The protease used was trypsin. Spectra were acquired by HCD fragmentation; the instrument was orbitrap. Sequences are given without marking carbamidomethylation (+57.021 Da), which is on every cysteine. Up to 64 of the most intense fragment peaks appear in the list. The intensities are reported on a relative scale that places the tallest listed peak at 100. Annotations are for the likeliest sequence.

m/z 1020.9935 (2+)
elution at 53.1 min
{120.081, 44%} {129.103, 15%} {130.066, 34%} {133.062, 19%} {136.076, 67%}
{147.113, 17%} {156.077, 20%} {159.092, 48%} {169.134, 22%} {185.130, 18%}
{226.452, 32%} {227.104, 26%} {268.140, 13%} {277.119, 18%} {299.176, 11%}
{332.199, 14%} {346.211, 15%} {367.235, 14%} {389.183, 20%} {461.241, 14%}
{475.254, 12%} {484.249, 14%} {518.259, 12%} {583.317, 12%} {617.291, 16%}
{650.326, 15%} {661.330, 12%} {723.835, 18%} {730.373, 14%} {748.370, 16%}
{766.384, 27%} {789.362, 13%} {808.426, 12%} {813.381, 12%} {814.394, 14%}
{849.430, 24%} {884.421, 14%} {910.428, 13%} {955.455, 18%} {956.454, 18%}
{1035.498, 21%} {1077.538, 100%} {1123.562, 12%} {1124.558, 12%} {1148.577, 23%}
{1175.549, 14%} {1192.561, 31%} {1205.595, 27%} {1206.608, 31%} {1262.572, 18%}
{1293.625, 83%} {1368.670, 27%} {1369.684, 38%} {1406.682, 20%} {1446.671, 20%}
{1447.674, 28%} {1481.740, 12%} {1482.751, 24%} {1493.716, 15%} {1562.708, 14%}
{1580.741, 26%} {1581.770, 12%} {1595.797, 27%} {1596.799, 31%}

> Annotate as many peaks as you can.
y10: 1077.538
y12: 1293.625
imm. W: 159.092
imm. F: 120.081
y11: 1192.561
y15: 1580.741
b8: 849.430
y13: 1406.682
b2: 185.130
y1: 147.113
b6-18: 617.291
y1-18: 129.103
y14: 1493.716
y11-17: 1175.549
b3: 332.199
b7-18: 730.373
b4: 461.241
y6: 661.330
y5: 475.254

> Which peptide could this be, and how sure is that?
{"ALFESSITDPATFWADAAK": "firm"}

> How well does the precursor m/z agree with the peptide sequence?
The mass error is -5.7 ppm, as the calculated m/z is 1020.9993.

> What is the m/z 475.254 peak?
m/z: 475.254 | Ion: y5 | Description: the last 5 residues (ADAAK), charge 1+